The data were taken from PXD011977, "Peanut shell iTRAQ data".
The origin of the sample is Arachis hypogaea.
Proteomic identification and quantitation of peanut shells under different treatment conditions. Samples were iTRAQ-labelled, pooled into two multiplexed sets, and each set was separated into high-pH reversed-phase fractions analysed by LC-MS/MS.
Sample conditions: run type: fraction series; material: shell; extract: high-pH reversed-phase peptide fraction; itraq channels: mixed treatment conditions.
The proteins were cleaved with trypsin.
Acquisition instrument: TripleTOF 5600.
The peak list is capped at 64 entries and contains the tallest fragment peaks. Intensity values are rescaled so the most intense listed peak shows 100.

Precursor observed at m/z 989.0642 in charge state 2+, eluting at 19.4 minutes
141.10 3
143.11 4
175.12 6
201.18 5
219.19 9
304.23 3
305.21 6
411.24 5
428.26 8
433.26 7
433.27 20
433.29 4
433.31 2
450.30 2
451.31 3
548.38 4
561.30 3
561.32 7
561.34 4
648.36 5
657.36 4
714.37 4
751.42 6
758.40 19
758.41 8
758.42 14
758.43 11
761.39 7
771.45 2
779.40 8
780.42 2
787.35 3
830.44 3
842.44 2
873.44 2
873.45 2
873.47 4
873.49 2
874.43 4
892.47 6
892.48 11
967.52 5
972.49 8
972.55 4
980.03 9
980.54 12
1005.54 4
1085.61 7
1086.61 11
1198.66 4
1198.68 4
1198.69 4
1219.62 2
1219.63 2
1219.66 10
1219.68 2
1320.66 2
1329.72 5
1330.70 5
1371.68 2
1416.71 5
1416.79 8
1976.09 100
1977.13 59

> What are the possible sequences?
(itraq8)-QQSMILVDTQTPGVR 99%

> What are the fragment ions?
175.12: y1 | 428.26: y4 | 657.36: y6 | 758.41: y7 | 873.45: y8 | 1085.61: y10 | 1198.68: y11 | 1329.72: y12 | 433.27: b1 | 561.34: b2 | 648.36: b3 | 779.40: b4 | 892.48: b5 | 1219.66: b8 | 761.39: b4-H2O | 1086.61: b7-H2O | 980.03: parent-H2O++ | 980.54: parent-NH3++ | 305.21: intact tag